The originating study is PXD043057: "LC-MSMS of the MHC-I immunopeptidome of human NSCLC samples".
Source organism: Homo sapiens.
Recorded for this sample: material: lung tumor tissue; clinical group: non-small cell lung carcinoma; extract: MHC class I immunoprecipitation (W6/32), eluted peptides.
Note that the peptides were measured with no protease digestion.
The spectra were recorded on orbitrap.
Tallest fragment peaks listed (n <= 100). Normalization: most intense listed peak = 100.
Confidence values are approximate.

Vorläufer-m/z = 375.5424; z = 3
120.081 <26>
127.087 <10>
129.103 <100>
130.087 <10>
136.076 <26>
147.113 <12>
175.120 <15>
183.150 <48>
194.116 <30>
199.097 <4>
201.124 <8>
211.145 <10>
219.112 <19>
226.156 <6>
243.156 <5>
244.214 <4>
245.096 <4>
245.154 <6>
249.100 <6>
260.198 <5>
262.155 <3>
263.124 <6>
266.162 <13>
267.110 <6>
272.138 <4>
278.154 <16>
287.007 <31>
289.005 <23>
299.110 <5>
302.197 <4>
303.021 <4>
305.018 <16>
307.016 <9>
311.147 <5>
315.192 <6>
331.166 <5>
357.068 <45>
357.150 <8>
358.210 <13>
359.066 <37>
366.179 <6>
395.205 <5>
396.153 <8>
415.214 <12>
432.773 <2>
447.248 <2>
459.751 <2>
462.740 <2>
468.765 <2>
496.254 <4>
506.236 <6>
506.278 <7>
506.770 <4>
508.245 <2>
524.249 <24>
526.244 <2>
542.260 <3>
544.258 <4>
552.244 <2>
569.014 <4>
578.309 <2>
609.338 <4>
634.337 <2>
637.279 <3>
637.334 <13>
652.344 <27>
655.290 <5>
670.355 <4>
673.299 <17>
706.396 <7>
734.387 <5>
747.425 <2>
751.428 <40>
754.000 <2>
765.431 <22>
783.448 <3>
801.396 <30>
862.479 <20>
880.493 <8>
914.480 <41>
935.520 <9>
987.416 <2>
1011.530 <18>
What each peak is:
  183.150 a2
  211.145 b2
  278.154 y2
  395.205 internal EHK
  396.153 internal EEH
  415.214 y3
  524.249 internal KEEH
  526.244 y4-H2O
  544.258 y4
  655.290 y5-H2O
  673.299 y5
  734.387 internal PLKEEH
  801.396 y6
  914.480 y7
  1011.530 y8
Candidates, best first: {"LPLKEEHKM": 0.99}
Formula: C50H85N13O14S; Theoretical neutral mass: 1123.6060 Da; Mass error: -0.5 ppm; Bond coverage: 7 of 8; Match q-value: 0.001; From protein: Serine/threonine-protein phosphatase 2A 56 kDa regulatory subunit delta isoform (PPP2R5D, Q14738); Precursor neutral mass: 1123.605 Da; Stretches of unproven order: K8-M9